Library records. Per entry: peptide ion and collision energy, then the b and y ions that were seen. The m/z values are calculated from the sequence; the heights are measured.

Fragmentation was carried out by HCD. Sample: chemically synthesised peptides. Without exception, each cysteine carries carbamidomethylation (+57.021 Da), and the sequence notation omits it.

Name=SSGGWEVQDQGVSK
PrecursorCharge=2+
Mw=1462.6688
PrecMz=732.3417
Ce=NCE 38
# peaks
- 147.113 43 y1
- 175.071 19 b2
- 234.145 100 y2
- 289.114 27 b4
- 333.213 12 y3
- 390.235 63 y4
- 475.194 13 b5
- 518.293 54 y5
- 604.236 14 b6
- 633.320 71 y6
- 761.379 53 y7
- 860.447 79 y8
- 989.490 66 y9
- 1175.569 8 y10

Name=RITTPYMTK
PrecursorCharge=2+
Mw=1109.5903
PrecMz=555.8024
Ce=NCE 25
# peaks
- 147.113 55 y1
- 248.160 83 y2
- 285.174 11 b5 2+
- 320.162 2 y5 2+
- 366.706 8 b6 2+
- 371.240 2 b3
- 379.201 22 y3
- 432.226 9 b7 2+
- 472.288 20 b4
- 482.750 19 b8 2+
- 542.264 3 y4
- 569.341 2 b5
- 639.317 15 y5
- 732.404 70 b6
- 740.365 2 y6
- 841.412 3 y7
- 863.444 100 b7
- 954.496 6 y8
- 964.492 53 b8

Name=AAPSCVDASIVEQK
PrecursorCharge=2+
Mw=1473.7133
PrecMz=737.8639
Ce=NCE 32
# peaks
- 143.081 5 b2
- 147.113 7 y1
- 240.134 5 b3
- 275.171 16 y2
- 327.166 2 b4
- 404.214 16 y3
- 487.197 1 b5
- 503.282 22 y4
- 574.784 4 y10 2+
- 586.265 2 b6
- 616.366 8 y5
- 618.300 3 y11 2+
- 666.827 100 y12 2+
- 701.292 1 b7
- 702.345 4 y13 2+
- 703.398 16 y6
- 772.329 1 b8
- 774.436 20 y7
- 889.463 54 y8
- 988.531 31 y9
- 1148.562 30 y10
- 1200.557 1 b12
- 1235.594 37 y11
- 1332.646 10 y12

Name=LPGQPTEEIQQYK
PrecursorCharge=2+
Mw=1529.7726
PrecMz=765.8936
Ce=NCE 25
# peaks
- 147.113 2 y1
- 211.144 6 b2
- 268.166 1 b3
- 310.176 9 y2
- 396.224 50 b4
- 438.235 3 y3
- 566.293 5 y4
- 568.285 11 y9 2+
- 660.825 2 y11 2+
- 679.377 5 y5
- 709.352 90 y12 2+
- 723.367 2 b7
- 808.420 5 y6
- 852.410 2 b8
- 937.463 2 y7
- 965.494 3 b9
- 1038.510 3 y8
- 1093.552 6 b10
- 1135.563 100 y9
- 1221.611 5 b11
- 1320.643 19 y11
- 1384.674 2 b12

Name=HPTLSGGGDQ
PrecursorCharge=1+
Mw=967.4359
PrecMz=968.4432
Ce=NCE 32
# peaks
- 147.076 9 y1
- 235.119 100 b2
- 336.167 12 b3
- 433.168 10 y5
- 520.200 21 y6
- 633.284 9 y7
- 734.332 8 y8
- 822.374 20 b9
- 831.384 41 y9

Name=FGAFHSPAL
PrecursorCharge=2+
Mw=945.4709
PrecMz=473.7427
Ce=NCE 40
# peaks
- 132.102 100 y1
- 203.139 24 y2
- 205.097 98 b2
- 276.134 29 b3
- 280.634 16 b5 2+
- 300.192 50 y3
- 324.150 14 b6 2+
- 387.224 25 y4
- 423.203 5 b4
- 524.283 12 y5
- 560.262 32 b5
- 647.294 47 b6
- 671.351 4 y6
- 744.346 10 b7
- 799.410 9 y8
- 815.383 7 b8

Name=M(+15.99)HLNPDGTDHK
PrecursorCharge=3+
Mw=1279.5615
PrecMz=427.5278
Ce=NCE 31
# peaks
- 147.113 11 y1
- 279.138 9 y5 2+
- 284.172 40 y2
- 285.102 41 b2
- 385.177 19 y7 2+
- 398.186 24 b3
- 399.199 16 y3
- 500.246 8 y4
- 512.229 100 b4
- 557.268 68 y5
- 672.295 24 y6
- 769.348 11 y7

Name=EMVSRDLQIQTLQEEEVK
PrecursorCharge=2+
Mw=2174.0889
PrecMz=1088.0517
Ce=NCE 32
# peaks
- 147.113 50 y1
- 246.181 63 y2
- 261.090 10 b2
- 375.224 23 y3
- 504.266 47 y4
- 600.806 14 b10 2+
- 603.292 11 b5
- 633.309 35 y5
- 651.330 37 b11 2+
- 718.319 38 b6
- 761.368 26 y6
- 771.901 11 b13 2+
- 831.403 19 b7
- 836.422 19 b14 2+
- 874.452 23 y7
- 958.010 10 y16 2+
- 959.461 76 b8
- 975.499 29 y8
- 1023.530 40 y17 2+
- 1072.546 85 b9
- 1103.558 21 y9
- 1200.604 100 b10
- 1216.642 24 y10
- 1301.652 62 b11
- 1344.701 10 y11
- 1414.736 87 b12
- 1457.785 14 y12
- 1542.794 41 b13
- 1572.812 10 y13
- 1671.837 25 b14
- 1800.880 25 b15
- 1929.922 43 b16

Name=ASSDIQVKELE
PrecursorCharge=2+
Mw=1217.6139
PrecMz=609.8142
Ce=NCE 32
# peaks
- 148.060 76 y1
- 159.076 56 b2
- 246.108 2 b3
- 261.145 32 y2
- 361.135 64 b4
- 390.187 4 y3
- 429.750 6 y7 2+
- 474.219 17 b5
- 479.746 4 b9 2+
- 518.282 100 y4
- 602.278 14 b6
- 617.350 64 y5
- 701.346 20 b7
- 745.409 65 y6
- 829.441 4 b8
- 858.493 26 y7
- 958.484 56 b9
- 973.520 17 y8
- 1060.552 21 y9
- 1071.568 12 b10
- 1147.584 5 y10

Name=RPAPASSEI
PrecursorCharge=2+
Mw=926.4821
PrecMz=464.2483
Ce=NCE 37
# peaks
- 132.102 100 y1
- 211.629 23 b4 2+
- 247.148 5 b5 2+
- 254.161 29 b2
- 325.198 59 b3
- 422.251 3 b4
- 493.288 50 b5
- 580.320 49 b6
- 667.352 69 b7
- 796.395 76 b8

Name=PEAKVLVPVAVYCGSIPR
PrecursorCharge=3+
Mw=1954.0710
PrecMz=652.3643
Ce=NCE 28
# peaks
- 175.119 5 y1
- 227.103 7 b2
- 272.172 33 y2
- 298.140 6 b3
- 319.697 1 b6 2+
- 345.174 15 y6 2+
- 369.231 7 b7 2+
- 385.256 7 y3
- 417.758 33 b8 2+
- 426.235 8 b4
- 426.705 28 y7 2+
- 467.292 22 b9 2+
- 472.288 10 y4
- 476.239 8 y8 2+
- 502.811 82 b10 2+
- 511.758 3 y9 2+
- 525.303 6 b5
- 529.309 65 y5
- 552.345 29 b11 2+
- 609.819 31 y11 2+
- 633.876 4 b12 2+
- 638.387 10 b6
- 659.353 3 y12 2+
- 689.340 86 y6
- 713.892 2 b13 2+
- 737.456 54 b7
- 742.403 2 b14 2+
- 834.508 3 b8
- 852.403 100 y7
- 933.577 9 b9
- 951.472 30 y8
- 1004.614 30 b10
- 1022.509 40 y9
- 1103.682 15 b11
- 1121.577 6 y10
- 1218.630 8 y11
- 1266.746 2 b12

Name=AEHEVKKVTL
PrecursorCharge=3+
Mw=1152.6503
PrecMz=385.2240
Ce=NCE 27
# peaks
- 132.102 64 y1
- 201.087 22 b2
- 233.150 57 y2
- 338.146 24 b3
- 344.242 21 y6 2+
- 347.680 5 b6 2+
- 460.313 9 y4
- 461.261 22 b8 2+
- 467.188 29 b4
- 477.293 100 y8 2+
- 511.785 16 b9 2+
- 541.814 35 y9 2+
- 566.257 14 b5
- 588.408 20 y5
- 687.476 7 y6
- 694.352 6 b6
- 816.519 12 y7

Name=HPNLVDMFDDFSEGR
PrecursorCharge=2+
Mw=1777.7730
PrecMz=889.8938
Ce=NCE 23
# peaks
- 175.119 6 y1
- 232.140 8 y2
- 235.119 100 b2
- 595.283 15 y5
- 676.341 10 b6
- 710.310 9 y6
- 821.364 69 y14 2+
- 825.337 7 y7
- 1103.446 18 y9
- 1218.473 8 y10
- 1317.542 6 y11
- 1544.669 29 y13